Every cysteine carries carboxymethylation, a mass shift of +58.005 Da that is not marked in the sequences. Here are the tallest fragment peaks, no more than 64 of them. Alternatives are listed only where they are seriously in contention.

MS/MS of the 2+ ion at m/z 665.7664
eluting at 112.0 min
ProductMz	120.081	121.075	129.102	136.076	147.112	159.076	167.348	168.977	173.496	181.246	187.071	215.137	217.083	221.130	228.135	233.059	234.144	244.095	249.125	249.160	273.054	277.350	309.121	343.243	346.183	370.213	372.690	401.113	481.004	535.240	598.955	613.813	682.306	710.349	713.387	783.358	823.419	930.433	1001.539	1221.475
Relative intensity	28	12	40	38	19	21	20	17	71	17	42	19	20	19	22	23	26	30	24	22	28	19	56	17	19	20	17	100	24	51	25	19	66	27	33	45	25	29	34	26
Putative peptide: (pyro)-QCQFTFGEDSK (99%)
Mods: cyclisation to pyroglutamate on the N-terminus
Molecular formula: C57H79N13O22S
Calculated mass: 1329.5183 Da
Mass error: -0.1 ppm
Matched intensity: 36%
Observed mass: 1329.518 Da
Order not shown by the fragments: Q1-C2, G7-D9
Marked peaks:
y1: 147.112
y2: 234.144
y5: 535.240
y6: 682.306
y7: 783.358
y8: 930.433
b2: 273.054
b3: 401.113
y1-H2O: 129.102
F immonium: 120.081

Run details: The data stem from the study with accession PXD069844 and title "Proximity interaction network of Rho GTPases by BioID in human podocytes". Species sampled: Homo sapiens. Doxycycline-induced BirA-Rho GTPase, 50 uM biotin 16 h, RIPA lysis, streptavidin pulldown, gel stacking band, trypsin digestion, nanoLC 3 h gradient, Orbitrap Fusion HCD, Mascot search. Sample details: material: immortalized podocytes, streptavidin pulldown. The digesting enzyme was trypsin. Instrument of acquisition: Orbitrap Fusion.